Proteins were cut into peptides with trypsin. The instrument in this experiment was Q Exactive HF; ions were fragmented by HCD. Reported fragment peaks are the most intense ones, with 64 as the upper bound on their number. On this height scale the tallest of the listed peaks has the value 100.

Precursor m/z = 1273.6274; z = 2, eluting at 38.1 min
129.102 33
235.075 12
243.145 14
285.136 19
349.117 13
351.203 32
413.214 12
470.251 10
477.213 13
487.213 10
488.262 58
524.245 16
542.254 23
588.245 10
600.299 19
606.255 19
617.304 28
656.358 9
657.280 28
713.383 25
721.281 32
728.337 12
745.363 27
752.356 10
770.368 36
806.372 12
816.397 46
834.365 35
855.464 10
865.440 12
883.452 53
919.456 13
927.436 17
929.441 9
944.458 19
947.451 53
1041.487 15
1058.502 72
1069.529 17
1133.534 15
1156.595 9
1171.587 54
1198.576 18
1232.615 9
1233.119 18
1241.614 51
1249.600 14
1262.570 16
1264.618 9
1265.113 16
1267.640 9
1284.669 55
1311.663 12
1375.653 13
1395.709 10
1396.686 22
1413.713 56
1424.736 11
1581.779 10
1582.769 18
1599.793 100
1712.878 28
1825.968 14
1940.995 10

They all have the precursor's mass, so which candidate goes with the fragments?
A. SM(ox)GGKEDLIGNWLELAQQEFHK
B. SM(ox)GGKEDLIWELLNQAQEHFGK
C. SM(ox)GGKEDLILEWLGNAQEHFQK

Final answer: B, SM(ox)GGKEDLIWELLNQAQEHFGK. The matched b and y ions number 14 for A, 25 for B and 16 for C.

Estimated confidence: very high, 99%
Annotated peaks:
351.203  y3
488.262  y4
617.304  y5
745.363  y6
816.397  y7
944.458  y8
1058.502  y9
1171.587  y10
1284.669  y11
1413.713  y12
1599.793  y13
1712.878  y14
1825.968  y15
1940.995  y16
1156.595  y20^2+
235.075  b2
349.117  b4
477.213  b5
606.255  b6
721.281  b7
834.365  b8
947.451  b9
1133.534  b10
1262.570  b11
1375.653  b12
129.102  y1-H2O
470.251  y4-H2O
728.337  y6-NH3
927.436  y8-NH3
1267.640  y11-NH3
1395.709  y12-H2O
1396.686  y12-NH3
1581.779  y13-H2O
1582.769  y13-NH3
413.214  b5-CH4SO
542.254  b6-CH4SO
588.245  b6-H2O
657.280  b7-CH4SO
770.368  b8-CH4SO
883.452  b9-CH4SO
929.441  b9-H2O
1069.529  b10-CH4SO
1198.576  b11-CH4SO
1311.663  b12-CH4SO
1424.736  b13-CH4SO
806.372  a8
919.456  a9
1241.614  parent-CH4SO^2+
1264.618  parent-H2O^2+
1265.113  parent-NH3^2+
243.145  internal-GGK
285.136  internal-HF